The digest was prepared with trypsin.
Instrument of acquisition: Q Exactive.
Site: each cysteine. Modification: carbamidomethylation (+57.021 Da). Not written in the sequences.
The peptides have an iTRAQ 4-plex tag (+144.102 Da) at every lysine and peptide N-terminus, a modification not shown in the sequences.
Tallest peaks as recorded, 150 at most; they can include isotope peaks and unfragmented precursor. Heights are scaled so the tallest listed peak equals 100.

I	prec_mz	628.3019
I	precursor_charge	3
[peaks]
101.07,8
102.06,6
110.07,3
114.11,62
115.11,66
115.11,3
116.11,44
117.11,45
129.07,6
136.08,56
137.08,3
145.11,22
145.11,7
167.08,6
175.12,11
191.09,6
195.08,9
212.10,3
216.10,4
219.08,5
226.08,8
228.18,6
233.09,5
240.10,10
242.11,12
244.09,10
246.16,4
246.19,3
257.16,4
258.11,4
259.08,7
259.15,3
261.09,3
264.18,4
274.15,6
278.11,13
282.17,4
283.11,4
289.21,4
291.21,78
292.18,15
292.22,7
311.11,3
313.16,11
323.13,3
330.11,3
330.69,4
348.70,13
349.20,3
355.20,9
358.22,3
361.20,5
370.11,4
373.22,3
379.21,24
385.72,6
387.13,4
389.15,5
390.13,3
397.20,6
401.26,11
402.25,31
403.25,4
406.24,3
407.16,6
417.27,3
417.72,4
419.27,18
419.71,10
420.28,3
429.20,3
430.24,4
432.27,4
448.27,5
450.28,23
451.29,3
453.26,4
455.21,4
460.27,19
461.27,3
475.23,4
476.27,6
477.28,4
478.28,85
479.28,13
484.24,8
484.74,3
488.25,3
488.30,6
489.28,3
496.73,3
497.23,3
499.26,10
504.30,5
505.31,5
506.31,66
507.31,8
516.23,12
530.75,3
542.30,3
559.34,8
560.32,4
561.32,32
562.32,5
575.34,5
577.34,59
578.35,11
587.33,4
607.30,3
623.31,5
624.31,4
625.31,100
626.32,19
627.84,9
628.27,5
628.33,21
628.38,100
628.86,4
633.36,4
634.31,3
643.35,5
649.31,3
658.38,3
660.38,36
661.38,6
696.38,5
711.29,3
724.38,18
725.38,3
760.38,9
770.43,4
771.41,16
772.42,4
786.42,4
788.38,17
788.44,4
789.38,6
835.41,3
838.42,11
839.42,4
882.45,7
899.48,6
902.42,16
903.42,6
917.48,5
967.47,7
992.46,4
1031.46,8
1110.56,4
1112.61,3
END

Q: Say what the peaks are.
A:
101.07 → imm(Q)
102.06 → imm(E)
114.11 → tag reporter
115.11 → tag reporter
115.11 → tag reporter
116.11 → tag reporter
117.11 → tag reporter
136.08 → imm(Y)
137.08 → imm(Y) iso1
145.11 → tag ion
191.09 → int(M(ox)A-CO)
216.10 → int(SQ)
219.08 → int(M(ox)A)
226.08 → int(NE-H2O)
240.10 → int(EQ-H2O)
244.09 → int(NE)
258.11 → int(EQ)
264.18 → a1
278.11 → int(YN)
283.11 → int(M(ox)Y-CO)
291.21 → y1
292.18 → b1
292.22 → y1 iso1
311.11 → int(M(ox)Y)
361.20 → b2-H2O
379.21 → b2
389.15 → int(YNE-H2O)
401.26 → y2-H2O
402.25 → y2-NH3
403.25 → y2-NH3 iso1
407.16 → int(YNE)
417.72 → y6-H2O^2
419.27 → y2
420.28 → y2 iso1
450.28 → a3
451.29 → a3 iso1
460.27 → b3-H2O
461.27 → b3-H2O iso1
478.28 → b3
479.28 → b3 iso1
488.30 → y3-H2O
489.28 → y3-NH3
506.31 → y3
507.31 → y3 iso1
559.34 → y4-H2O
560.32 → y4-NH3
561.32 → b4-CH4SO
562.32 → b4-CH4SO iso1
577.34 → y4
578.35 → y4 iso1
607.30 → b4-H2O
625.31 → b4
626.32 → b4 iso1
660.38 → y5-CH4SO
661.38 → y5-CH4SO iso1
724.38 → y5
725.38 → y5 iso1
760.38 → a5
788.38 → b5
788.44 → y6-CH4SO
789.38 → b5 iso1
835.41 → y6-NH3
838.42 → b6-CH4SO
902.42 → b6
903.42 → b6 iso1
917.48 → y7-CH4SO
967.47 → b7-CH4SO
1031.46 → b7

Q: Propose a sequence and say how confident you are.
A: FSVM(ox)YNEQM(ox)ASQK
Estimated confidence: very strong

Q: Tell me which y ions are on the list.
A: y1, y2, y3, y4 and y5.

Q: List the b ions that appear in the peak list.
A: b1, b2, b3, b4, b5, b6 and b7.